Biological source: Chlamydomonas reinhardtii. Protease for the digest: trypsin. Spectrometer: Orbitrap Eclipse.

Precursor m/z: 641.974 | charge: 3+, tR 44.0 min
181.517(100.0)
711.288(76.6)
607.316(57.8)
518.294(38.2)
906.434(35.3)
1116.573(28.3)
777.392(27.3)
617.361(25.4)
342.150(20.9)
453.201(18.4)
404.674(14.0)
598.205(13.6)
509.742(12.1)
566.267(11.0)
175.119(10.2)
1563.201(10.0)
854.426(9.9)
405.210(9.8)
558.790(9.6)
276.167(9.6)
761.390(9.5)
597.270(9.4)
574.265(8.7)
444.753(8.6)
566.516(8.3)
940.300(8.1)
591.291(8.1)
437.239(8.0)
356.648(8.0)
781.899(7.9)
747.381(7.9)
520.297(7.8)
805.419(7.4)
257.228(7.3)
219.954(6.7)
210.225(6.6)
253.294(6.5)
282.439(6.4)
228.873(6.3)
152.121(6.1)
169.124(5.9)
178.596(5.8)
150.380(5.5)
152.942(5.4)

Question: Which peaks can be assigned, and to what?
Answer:
m/z 175.119: y1
m/z 276.167: y2
m/z 404.674: b7++
m/z 405.210: y3
m/z 437.239: int PPLE
m/z 453.201: b8++
m/z 509.742: b9++
m/z 518.294: y4
m/z 558.790: y9++
m/z 574.265: b10++
m/z 597.270: int PPLEC(+57.02)
m/z 598.205: b5
m/z 607.316: y10++
m/z 617.361: y5
m/z 711.288: b6
m/z 777.392: y6
m/z 906.434: y7
m/z 1116.573: y9

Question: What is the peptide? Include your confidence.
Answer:
  C(+57.02)EGHNIPPLEC(+57.02)VIETR, 99%

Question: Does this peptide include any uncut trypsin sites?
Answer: No missed sites.

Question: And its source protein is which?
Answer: Probable ubiquitin carboxyl-terminal hydrolase MINDY-4 (CHLRE_06g286600v5, A0A2K3DQ08), residues 637 to 652.

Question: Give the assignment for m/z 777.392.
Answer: Peak at m/z 777.392, assigned y6: the last 6 residues (CVIETR), charge 1+.